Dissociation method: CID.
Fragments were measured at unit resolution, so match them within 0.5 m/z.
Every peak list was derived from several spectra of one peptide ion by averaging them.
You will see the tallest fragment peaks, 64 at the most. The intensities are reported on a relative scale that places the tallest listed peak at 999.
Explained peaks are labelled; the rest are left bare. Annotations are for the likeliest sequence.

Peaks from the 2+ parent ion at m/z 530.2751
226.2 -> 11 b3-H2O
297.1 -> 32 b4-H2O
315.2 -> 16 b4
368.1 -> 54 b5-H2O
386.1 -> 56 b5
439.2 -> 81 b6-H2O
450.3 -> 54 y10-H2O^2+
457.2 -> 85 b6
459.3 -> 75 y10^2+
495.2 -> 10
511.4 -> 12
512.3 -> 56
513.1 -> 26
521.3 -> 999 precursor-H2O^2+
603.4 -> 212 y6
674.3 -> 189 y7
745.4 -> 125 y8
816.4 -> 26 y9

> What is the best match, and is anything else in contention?
#1 AATAAAPNSTGK [almost certain, 99%]

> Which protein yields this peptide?
Myosin-1 (myo1, Q9Y7Z8), residues 12 to 23.

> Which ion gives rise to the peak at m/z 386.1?
For m/z 386.1, the assignment is b5: the first 5 residues (AATAA), charge 1+.

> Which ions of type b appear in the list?
b4, b5 and b6.